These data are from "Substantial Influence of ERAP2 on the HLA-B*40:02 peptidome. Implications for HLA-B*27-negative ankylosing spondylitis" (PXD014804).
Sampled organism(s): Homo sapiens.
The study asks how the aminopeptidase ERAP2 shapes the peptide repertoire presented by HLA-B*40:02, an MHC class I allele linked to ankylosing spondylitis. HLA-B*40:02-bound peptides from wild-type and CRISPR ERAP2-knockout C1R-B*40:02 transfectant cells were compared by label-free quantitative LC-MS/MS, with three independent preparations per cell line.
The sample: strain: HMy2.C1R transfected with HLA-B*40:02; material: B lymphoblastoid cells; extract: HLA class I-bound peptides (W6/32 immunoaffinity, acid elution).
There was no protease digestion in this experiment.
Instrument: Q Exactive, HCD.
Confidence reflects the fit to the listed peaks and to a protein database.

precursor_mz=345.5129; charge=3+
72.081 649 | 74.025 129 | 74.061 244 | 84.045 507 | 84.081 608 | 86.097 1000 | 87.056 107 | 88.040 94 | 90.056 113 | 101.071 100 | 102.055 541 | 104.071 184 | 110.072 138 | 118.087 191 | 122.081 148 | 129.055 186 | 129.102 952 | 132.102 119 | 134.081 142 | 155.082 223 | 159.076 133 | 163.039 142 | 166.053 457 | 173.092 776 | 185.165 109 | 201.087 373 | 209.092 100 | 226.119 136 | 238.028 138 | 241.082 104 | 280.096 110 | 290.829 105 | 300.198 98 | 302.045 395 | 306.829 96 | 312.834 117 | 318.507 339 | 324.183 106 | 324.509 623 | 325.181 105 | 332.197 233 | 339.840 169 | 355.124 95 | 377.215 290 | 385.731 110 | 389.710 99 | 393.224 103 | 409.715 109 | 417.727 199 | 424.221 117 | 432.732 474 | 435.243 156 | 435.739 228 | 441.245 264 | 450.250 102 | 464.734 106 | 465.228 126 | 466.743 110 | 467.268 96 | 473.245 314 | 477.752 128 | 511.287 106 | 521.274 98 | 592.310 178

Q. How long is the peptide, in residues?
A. It has 9 residues.

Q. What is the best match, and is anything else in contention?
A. AENKAKINM[+15.9949] (strong, 90%)

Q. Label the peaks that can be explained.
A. {"84.045": "immonium E-H2O", "84.081": "immonium K-NH3", "86.097": "immonium L/I", "87.056": "immonium N", "102.055": "immonium E", "166.053": "y1+", "173.092": "a2+", "201.087": "b2+", "280.096": "y2+", "324.183": "precursor-CH4SO+++", "339.840": "precursor-NH3+++", "385.731": "y7-CH4SO++", "417.727": "y7++", "435.243": "b8++", "473.245": "y8-H2O++", "521.274": "y4+", "592.310": "y5+"}

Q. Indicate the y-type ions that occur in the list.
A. y1, y2, y4, y5 and y7.

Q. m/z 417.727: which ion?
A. Ion y7++ is the peak at m/z 417.727: the last 7 residues (NKAKINM), charge 2+.

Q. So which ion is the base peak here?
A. The ion at m/z 86.097 is immonium L/I, corresponding to the immonium ion of leucine or isoleucine.

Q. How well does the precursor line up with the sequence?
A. Taking 345.5148 as the calculated m/z, the error equals -5.6 ppm.